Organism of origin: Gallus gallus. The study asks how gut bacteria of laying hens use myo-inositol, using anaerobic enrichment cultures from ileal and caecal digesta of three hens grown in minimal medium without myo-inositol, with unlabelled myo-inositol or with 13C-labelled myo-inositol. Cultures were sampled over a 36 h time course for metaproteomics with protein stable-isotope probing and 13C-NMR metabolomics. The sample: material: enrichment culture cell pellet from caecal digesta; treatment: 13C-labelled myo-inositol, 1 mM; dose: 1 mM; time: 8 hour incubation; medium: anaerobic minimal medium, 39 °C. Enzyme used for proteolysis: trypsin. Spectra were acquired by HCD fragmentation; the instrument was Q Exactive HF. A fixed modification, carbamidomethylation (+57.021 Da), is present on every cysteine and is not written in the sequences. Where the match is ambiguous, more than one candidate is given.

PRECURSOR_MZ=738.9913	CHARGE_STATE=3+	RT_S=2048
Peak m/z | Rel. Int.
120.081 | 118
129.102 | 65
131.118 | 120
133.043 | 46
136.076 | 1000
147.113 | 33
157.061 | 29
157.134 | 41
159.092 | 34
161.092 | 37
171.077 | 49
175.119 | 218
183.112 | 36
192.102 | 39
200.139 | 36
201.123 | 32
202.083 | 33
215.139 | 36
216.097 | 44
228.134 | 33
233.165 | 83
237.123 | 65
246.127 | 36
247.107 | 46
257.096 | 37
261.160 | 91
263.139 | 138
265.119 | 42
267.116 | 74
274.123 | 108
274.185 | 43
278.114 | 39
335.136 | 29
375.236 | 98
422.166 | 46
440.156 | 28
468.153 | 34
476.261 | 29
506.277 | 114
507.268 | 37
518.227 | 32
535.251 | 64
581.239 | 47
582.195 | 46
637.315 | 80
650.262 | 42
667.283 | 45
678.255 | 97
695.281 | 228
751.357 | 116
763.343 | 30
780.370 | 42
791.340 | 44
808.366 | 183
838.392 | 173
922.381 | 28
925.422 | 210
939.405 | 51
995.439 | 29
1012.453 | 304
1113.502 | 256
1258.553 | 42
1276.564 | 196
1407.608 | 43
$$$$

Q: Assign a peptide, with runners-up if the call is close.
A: ICSGYNIMYTSSSNMMTVR
Conf.: 0.99

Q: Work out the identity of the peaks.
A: 133.043 = imm(C(cam)) | 136.076 = imm(Y) | 175.119 = y1+ | 183.112 = internal TV-H2O | 200.139 = internal NI-CO | 201.123 = internal TV | 202.083 = internal SN | 228.134 = internal NI | 237.123 = internal YT-CO | 246.127 = a2+ | 247.107 = internal YT-H2O | 265.119 = internal YT | 274.123 = b2+ | 274.185 = y2+ | 278.114 = internal YN | 335.136 = internal GYN | 375.236 = y3+ | 422.166 = internal SGYN | 468.153 = internal CSGY | 506.277 = y4+ | 581.239 = b5+ | 637.315 = y5+ | 667.283 = a6+ | 678.255 = b6-NH3+ | 695.281 = b6+ | 751.357 = y6+ | 780.370 = a7+ | 791.340 = b7-NH3+ | 808.366 = b7+ | 838.392 = y7+ | 922.381 = b8-NH3+ | 925.422 = y8+ | 939.405 = b8+ | 1012.453 = y9+ | 1113.502 = y10+ | 1258.553 = y11-H2O+ | 1276.564 = y11+ | 1407.608 = y12+

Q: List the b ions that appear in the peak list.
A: b2, b5, b6, b7 and b8.

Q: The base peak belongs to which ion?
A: mz=136.076; ion=imm(Y); description=the immonium ion of tyrosine